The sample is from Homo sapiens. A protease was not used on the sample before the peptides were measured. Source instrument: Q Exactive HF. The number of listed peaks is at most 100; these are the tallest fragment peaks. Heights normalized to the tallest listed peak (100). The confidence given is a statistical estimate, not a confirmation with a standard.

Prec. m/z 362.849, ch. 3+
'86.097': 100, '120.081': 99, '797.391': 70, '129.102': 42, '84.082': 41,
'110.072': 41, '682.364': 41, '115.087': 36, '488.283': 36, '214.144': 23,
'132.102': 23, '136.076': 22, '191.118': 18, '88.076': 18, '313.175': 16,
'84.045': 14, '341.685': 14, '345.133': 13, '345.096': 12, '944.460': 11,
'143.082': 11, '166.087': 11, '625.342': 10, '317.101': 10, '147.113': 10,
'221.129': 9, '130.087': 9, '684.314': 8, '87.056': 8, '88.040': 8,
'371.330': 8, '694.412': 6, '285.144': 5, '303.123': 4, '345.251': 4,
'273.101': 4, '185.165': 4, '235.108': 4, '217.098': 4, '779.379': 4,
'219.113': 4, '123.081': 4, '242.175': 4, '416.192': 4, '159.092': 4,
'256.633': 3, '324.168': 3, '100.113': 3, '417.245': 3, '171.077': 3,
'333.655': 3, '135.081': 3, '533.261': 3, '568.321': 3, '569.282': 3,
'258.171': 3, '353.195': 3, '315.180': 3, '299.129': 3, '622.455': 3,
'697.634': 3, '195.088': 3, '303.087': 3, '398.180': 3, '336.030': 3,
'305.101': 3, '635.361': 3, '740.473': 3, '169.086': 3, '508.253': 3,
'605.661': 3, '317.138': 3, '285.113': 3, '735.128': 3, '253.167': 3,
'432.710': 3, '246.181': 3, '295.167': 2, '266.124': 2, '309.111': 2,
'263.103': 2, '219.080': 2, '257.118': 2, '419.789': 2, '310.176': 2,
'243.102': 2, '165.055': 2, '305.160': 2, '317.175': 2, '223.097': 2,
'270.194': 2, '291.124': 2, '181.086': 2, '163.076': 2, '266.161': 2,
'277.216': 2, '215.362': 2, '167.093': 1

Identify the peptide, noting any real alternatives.
AAFDGHAREL
Match probability: 99%
Not ruled out: none close

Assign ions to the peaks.
132.102	y1
417.245	y3
488.283	y4
625.342	y5
313.175	y5 2+
682.364	y6
341.685	y6 2+
797.391	y7
944.460	y8
508.253	y9 2+
143.082	b2
779.379	y7-H2O
291.124	b6-H2O 2+
115.087	a2
167.093	int. GH-CO
191.118	int. AF-CO
195.088	int. GH
219.113	int. AF
235.108	int. FD-CO
263.103	int. FD
266.124	int. GHA
84.045	Imm-E-H2O
86.097	Imm-L/I
88.040	Imm-D
110.072	Imm-H
120.081	Imm-F